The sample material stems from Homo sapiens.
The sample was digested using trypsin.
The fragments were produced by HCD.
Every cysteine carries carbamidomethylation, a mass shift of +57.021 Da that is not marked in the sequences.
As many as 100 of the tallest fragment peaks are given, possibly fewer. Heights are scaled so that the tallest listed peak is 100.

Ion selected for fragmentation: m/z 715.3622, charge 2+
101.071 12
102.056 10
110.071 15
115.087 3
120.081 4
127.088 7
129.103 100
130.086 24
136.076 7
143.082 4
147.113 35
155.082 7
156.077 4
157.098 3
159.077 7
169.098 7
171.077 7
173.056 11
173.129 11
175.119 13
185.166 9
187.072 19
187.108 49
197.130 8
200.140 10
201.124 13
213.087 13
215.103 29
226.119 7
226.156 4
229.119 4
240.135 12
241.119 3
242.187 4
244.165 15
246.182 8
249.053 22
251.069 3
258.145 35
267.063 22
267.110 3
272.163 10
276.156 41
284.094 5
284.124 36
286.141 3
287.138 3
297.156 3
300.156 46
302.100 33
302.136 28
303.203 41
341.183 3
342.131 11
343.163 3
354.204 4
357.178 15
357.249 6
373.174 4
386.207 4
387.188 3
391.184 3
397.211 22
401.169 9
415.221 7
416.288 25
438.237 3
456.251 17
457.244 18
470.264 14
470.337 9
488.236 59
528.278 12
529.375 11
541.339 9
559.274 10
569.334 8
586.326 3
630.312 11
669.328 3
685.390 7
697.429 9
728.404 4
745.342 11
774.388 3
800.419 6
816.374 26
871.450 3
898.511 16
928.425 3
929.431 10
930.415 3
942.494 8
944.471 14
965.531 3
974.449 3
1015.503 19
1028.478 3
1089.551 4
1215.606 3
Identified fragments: 147.113 y1 +K | 276.156 y2 +E | 391.184 y3 +D | 488.236 y4 +P | 559.274 y5 +A | 630.312 y6 +A | 745.342 y7 +D | 373.174 y7^2 | 816.374 y8 +A | 944.471 y9 +K | 1015.503 y10 +A | 215.103 b2 +DV | 302.136 b3 +S | 415.221 b4 +L | 685.390 b7 +AKA | 800.419 b8 +D | 871.450 b9 +A | 942.494 b10 +A | 129.103 y1-H2O | 130.086 y1-NH3 | 258.145 y2-H2O | 284.124 b3-H2O | 397.211 b4-H2O | 187.108 a2 | 240.135 internal-AAP | 272.163 internal-SLA | 342.131 internal-PDE | 386.207 internal-AKAD | 102.056 E immonium
Leading candidate: DVSLAKADAAPDEK (0.99)
Modifications: none
Elemental formula: C60H100N16O24
Calculated monoisotopic mass: 1428.7096 Da
Explained intensity: 49%
Bond coverage: 12 of 13
From protein: Polymeric immunoglobulin receptor (PIGR, P01833)
Residues: 572-585
Protein's organism: Homo sapiens
Measured neutral mass: 1428.710 Da
Residues whose order the peaks leave open: D1-V2